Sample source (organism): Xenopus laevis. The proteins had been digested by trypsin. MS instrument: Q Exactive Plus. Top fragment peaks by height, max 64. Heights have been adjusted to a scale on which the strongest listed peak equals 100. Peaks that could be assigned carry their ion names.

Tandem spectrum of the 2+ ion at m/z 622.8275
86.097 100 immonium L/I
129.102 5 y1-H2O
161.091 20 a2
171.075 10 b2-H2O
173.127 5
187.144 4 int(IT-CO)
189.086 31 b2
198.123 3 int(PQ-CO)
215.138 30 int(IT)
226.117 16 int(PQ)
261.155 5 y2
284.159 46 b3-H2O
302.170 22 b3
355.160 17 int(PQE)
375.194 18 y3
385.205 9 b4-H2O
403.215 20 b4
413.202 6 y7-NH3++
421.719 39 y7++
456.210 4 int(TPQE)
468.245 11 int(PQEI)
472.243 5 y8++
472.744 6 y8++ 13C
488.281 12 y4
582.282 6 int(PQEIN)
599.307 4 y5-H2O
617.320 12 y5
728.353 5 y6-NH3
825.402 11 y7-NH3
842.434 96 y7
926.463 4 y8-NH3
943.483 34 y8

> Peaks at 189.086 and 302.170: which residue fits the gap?
Observed 113.084, residue mass 113.084, matched to leucine or isoleucine (L/I).

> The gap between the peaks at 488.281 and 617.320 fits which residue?
Peak-to-peak difference 129.039; matches glutamate (E), residue mass 129.043.

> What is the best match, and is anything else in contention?
TSITPQEINNK, 99%

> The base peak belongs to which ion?
m/z 86.097, ion immonium L/I, the immonium ion of leucine or isoleucine.